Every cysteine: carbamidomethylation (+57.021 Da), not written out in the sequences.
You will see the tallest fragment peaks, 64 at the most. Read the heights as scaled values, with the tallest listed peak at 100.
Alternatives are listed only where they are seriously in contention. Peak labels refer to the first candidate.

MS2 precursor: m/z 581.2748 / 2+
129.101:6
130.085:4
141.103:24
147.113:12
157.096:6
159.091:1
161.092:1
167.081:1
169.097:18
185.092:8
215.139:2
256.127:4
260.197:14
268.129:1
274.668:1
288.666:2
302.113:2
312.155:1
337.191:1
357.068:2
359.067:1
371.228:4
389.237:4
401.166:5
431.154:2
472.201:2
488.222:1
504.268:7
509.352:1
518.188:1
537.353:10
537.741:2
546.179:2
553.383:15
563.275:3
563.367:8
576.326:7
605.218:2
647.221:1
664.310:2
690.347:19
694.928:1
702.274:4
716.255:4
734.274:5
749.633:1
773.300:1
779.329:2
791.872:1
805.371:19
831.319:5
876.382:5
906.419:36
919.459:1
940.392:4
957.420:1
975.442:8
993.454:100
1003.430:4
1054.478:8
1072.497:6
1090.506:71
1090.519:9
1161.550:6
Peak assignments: 147.113 (y1+) | 260.197 (y2+) | 389.237 (y3+) | 504.268 (y4+) | 690.347 (y5+) | 805.371 (y6+) | 906.419 (y7+) | 993.454 (y8+) | 1090.506 (y9+) | 169.097 (b2+) | 256.127 (b3+) | 472.201 (b5+) | 773.300 (b7+) | 129.101 (y1-H2O+) | 130.085 (y1-NH3+) | 371.228 (y3-H2O+) | 975.442 (y8-H2O+) | 488.222 (y8-H2O++) | 1072.497 (y9-H2O+) | 141.103 (a2+) | 157.096 (int(PS-CO)) | 167.081 (int(PS-H2O)) | 185.092 (int(PS)) | 302.113 (int(DW)) | 401.166 (int(PSTD)) | 431.154 (int(WDE)) | 518.188 (int(TDWD)) | 546.179 (int(DWDE)) | 702.274 (int(PSTDWD)) | 159.091 (W immonium)
Proposed sequence: APSTDWDEIK
Match probability: 99%
Also possible: none
Theoretical neutral mass: 1160.5350 Da
Intensity explained: 77%
Backbone bonds with an ion: 9 of 9
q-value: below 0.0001
Precursor neutral mass: 1160.535 Da
Order not fixed by the main ion series: none

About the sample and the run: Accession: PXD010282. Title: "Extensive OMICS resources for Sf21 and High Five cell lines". The study covers Spodoptera frugiperda and Trichoplusia ni. Sample conditions: strain: High Five; material: cells; extract: tryptic peptides, high pH reversed-phase prefractionated; method: MaxQuant Andromeda peak list, HCD FTMS. Enzyme used for proteolysis: trypsin. Fragment m/z values are singly charged equivalents where a charge could be assigned, and as recorded otherwise.